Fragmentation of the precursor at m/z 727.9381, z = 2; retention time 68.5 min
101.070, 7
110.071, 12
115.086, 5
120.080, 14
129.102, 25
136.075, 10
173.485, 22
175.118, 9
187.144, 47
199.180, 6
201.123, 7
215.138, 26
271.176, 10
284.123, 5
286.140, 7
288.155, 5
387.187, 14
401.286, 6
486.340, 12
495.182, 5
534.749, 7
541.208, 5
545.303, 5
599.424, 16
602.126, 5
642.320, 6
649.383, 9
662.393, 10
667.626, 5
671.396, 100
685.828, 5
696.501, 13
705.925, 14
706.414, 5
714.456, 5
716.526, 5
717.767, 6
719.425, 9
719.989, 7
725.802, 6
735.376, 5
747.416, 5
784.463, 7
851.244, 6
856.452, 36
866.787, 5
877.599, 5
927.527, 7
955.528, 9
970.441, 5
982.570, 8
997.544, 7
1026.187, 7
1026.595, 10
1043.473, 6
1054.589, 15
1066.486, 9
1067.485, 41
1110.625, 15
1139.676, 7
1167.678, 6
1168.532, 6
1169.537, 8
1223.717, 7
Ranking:
1. TLIQERDVVIRL (prob. 98%)
Modifications: none; Elemental formula: C64H115N19O19; Intensity explained: 35%; Backbone bonds with an ion: 7 of 11; Source protein: SWI/SNF-related matrix-associated actin-dependent regulator of chromatin subfamily A containing DEAD/H box 1 (SMARCAD1, Q9H4L7); Protein's organism: Homo sapiens; Order taken from the database: T1-L2, I3-R6
Ions assigned: 101.070 is immonium Q | 187.144 is a2 | 215.138 is b2 | 271.176 is y2-NH3 | 401.286 is y3 | 599.424 is y5 | 662.393 is b11²⁺ | 714.456 is y6 | 719.425 is prec-NH3²⁺ | 856.452 is b7 | 927.527 is a8 | 955.528 is b8 | 982.570 is y8-NH3 | 1026.595 is a9 | 1054.589 is b9 | 1110.625 is y9-NH3 | 1139.676 is a10 | 1167.678 is b10 | 1223.717 is y10-NH3

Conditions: Species: Homo sapiens. Sample details: run type: fraction series; strain: SK-N-MC expressing HLA-A*02:01; material: cells; health: Ewing sarcoma; treatment: interferon gamma; dose: 100 IU/mL; time: 24 h; extract: HLA class I peptides (bb7.2 immunoprecipitation); fraction: 7. Proteolytic digestion was not part of the sample preparation. Spectra were recorded on Orbitrap Fusion using HCD fragmentation.